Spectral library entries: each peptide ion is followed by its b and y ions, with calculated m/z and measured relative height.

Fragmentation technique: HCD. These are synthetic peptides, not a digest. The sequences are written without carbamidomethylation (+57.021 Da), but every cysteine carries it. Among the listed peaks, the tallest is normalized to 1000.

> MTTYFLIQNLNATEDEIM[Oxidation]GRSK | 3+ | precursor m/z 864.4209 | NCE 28
[233.095, 200] "b2"
[334.143, 80] "b3"
[497.206, 160] "b4"
[683.817, 120] "y12^2"
[740.359, 160] "y13^2"
[757.359, 120] "b6"
[797.380, 440] "y14^2"
[836.429, 360] "y7"
[861.410, 800] "y15^2"
[917.952, 920] "y16^2"
[974.494, 1000] "y17^2"
[1048.028, 920] "y18^2"
[1129.560, 480] "y19^2"
[1180.084, 320] "y20^2"
[1181.547, 240] "y10"
[1252.584, 160] "y11"
[1366.627, 160] "y12"

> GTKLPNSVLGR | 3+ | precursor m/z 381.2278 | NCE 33
[159.076, 40] "b2"
[173.116, 20] "y3^2"
[175.119, 260] "y1"
[232.140, 250] "y2"
[287.171, 60] "b3"
[345.224, 1000] "y3"
[371.714, 20] "y7^2"
[400.255, 250] "b4"
[444.293, 160] "y4"
[497.308, 40] "b5"
[531.325, 180] "y5"
[611.351, 30] "b6"
[645.368, 40] "y6"
[698.383, 30] "b7"
[742.421, 80] "y7"

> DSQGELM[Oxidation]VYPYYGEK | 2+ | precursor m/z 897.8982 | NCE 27
[147.113, 40] "y1"
[203.066, 40] "b2"
[276.155, 20] "y2"
[331.125, 60] "b3"
[333.177, 230] "y3"
[388.146, 100] "b4"
[496.240, 150] "y4"
[517.189, 140] "b5"
[583.265, 30] "y9^2"
[630.273, 90] "b6"
[639.807, 50] "y10^2"
[659.304, 50] "y5"
[756.356, 1000] "y6"
[777.308, 130] "b7"
[796.869, 80] "y13^2"
[840.385, 20] "y14^2"
[876.377, 130] "b8"
[919.420, 730] "y7"
[1018.488, 340] "y8"
[1039.440, 90] "b9"
[1165.523, 370] "y9"
[1278.608, 350] "y10"
[1299.556, 30] "b11"
[1407.650, 70] "y11"
[1462.620, 20] "b12"
[1464.672, 230] "y12"

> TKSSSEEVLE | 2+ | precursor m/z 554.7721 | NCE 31
[148.060, 680] "y1"
[230.150, 100] "b2"
[261.145, 620] "y2"
[360.213, 20] "y3"
[375.169, 90] "b7^2"
[404.214, 40] "b4"
[424.703, 70] "b8^2"
[620.289, 70] "b6"
[749.331, 460] "b7"
[848.400, 1000] "b8"
[961.484, 240] "b9"

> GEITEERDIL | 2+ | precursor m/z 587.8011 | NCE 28
[132.102, 130] "y1"
[187.071, 240] "b2"
[245.186, 10] "y2"
[300.155, 110] "b3"
[401.203, 70] "b4"
[438.227, 40] "y7^2"
[465.712, 30] "b8^2"
[494.769, 70] "y8^2"
[516.314, 70] "y4"
[522.254, 20] "b9^2"
[530.246, 10] "b5"
[645.357, 210] "y5"
[774.399, 390] "y6"
[815.389, 20] "b7"
[875.447, 1000] "y7"
[930.416, 300] "b8"
[988.531, 230] "y8"
[1043.500, 150] "b9"

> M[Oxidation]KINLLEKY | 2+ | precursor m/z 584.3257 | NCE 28
[182.081, 270] "y1"
[276.138, 450] "b2"
[310.176, 820] "y2"
[365.220, 30] "b6^2"
[389.222, 400] "b3"
[390.219, 50] "y6^2"
[429.741, 30] "b7^2"
[439.219, 280] "y3"
[493.789, 100] "b8^2"
[510.808, 40] "y8^2"
[616.349, 360] "b5"
[729.433, 490] "b6"
[779.430, 530] "y6"
[858.475, 1000] "b7"
[892.514, 760] "y7"
[986.570, 60] "b8"
[1020.609, 110] "y8"

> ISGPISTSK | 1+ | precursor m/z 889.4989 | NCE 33
[147.113, 60] "y1"
[201.123, 30] "b2"
[234.145, 200] "y2"
[258.145, 50] "b3"
[335.193, 300] "y3"
[355.198, 490] "b4"
[422.225, 1000] "y4"
[468.282, 120] "b5"
[535.309, 50] "y5"
[555.314, 60] "b6"
[632.361, 390] "y6"
[656.361, 50] "b7"
[689.383, 730] "y7"
[776.415, 450] "y8"

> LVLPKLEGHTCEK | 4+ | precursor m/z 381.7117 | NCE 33
[147.113, 980] "y1"
[213.160, 560] "b2"
[276.155, 150] "y2"
[337.650, 120] "y5^2"
[400.201, 1000] "y10^3"
[430.682, 140] "y7^2"
[436.186, 450] "y3"
[437.896, 100] "y11^3"
[487.224, 480] "y8^2"
[537.234, 800] "y4"
[551.271, 920] "y9^2"
[599.798, 990] "y10^2"
[674.293, 160] "y5"
[731.314, 700] "y6"
[860.357, 560] "y7"
[973.441, 980] "y8"
[1101.536, 150] "y9"

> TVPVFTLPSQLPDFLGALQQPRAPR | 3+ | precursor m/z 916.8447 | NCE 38
[175.119, 221] "y1"
[201.123, 163] "b2"
[272.172, 221] "y2"
[298.176, 151] "b3"
[343.209, 151] "y3"
[544.313, 35] "b5"
[547.315, 35] "y10^2"
[596.363, 116] "y5"
[603.857, 35] "y11^2"
[677.391, 896] "y12^2"
[724.421, 58] "y6"
[783.431, 395] "y14^2"
[839.973, 105] "y15^2"
[852.480, 47] "y7"
[904.002, 35] "y16^2"
[947.518, 81] "y17^2"
[965.564, 35] "y8"
[996.045, 1000] "y18^2"
[1036.601, 35] "y9"
[1052.587, 128] "y19^2"
[1093.623, 47] "y10"
[1103.111, 93] "y20^2"
[1176.645, 105] "y21^2"
[1206.707, 35] "y11"
[1226.179, 35] "y22^2"
[1274.705, 58] "y23^2"
[1353.775, 105] "y12"
[1565.855, 105] "y14"

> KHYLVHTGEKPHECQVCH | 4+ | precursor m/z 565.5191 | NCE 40
[156.077, 1000] "y1"
[266.161, 90] "b2"
[316.107, 330] "y2"
[389.722, 60] "b6^2"
[415.176, 70] "y3"
[429.224, 30] "b3"
[485.187, 40] "y7^2"
[540.233, 80] "y13^3"
[542.309, 40] "b4"
[543.234, 30] "y4"
[572.947, 70] "b14^3"
[597.761, 40] "y9^2"
[615.634, 20] "b15^3"
[641.377, 40] "b5"
[665.305, 60] "y16^3"
[690.793, 80] "y11^2"
[703.265, 90] "y5"
[710.991, 50] "y17^3"
[741.317, 140] "y12^2"
[809.846, 70] "y13^2"
[832.308, 70] "y6"
[915.922, 30] "y15^2"
[969.367, 50] "y7"
[1066.419, 180] "y8"